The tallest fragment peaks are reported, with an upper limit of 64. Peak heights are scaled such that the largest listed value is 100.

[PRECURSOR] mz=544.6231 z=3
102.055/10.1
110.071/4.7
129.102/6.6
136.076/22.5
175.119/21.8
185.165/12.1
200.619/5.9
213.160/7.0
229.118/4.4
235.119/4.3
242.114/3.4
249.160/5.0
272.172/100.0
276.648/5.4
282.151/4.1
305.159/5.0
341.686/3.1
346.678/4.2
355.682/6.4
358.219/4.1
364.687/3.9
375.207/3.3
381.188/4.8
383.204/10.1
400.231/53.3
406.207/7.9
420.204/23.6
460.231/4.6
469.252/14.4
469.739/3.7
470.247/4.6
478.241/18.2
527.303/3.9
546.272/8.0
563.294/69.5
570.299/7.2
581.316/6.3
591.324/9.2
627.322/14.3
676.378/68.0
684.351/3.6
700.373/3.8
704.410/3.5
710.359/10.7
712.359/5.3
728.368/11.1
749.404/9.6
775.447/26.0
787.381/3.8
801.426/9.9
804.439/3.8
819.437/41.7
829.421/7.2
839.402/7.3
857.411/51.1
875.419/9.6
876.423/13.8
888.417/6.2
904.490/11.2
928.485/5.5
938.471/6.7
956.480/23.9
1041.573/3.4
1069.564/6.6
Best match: RSPQTGTEVIYPQR (prob. 0.99)
Modifications: none
Formula: C70H114N22O23
Precursor error: +2.9 ppm
Explained intensity: 64%
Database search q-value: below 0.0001
Taxon: Akkermansia muciniphila
Measured neutral mass: 1630.847 Da
Order taken from the database: R1-Q4, P12-Q13
Fragment assignments: 175.119 (y1), 400.231 (y3), 200.619 (y3²⁺), 563.294 (y4), 282.151 (y4²⁺), 676.378 (y5), 775.447 (y6), 904.490 (y7), 469.252 (b4), 570.299 (b5), 627.322 (b6), 728.368 (b7), 364.687 (b7²⁺), 857.411 (b8), 956.480 (b9), 1069.564 (b10), 383.204 (y3-NH3), 546.272 (y4-NH3), 276.648 (b5-H2O²⁺), 305.159 (b6-H2O²⁺), 710.359 (b7-H2O), 355.682 (b7-H2O²⁺), 839.402 (b8-H2O), 420.204 (b8-H2O²⁺), 938.471 (b9-H2O), 469.739 (b9-H2O²⁺), 700.373 (a7), 829.421 (a8), 928.485 (a9), 1041.573 (a10), 185.165 (internal VI-CO), 213.160 (internal VI), 229.118 (internal EV), 102.055 (imm E), 136.076 (imm Y)

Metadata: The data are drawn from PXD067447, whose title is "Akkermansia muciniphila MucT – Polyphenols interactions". Sampled organism(s): Akkermansia muciniphila ATCC BAA-835. Conditions of this sample: strain: MucT (ATCC BAA-835); material: cells; medium: basal medium; treatment: vehicle control; time: 12 h. The proteins were cleaved with trypsin. Note that the data were acquired on Orbitrap Exploris 480 with HCD fragmentation.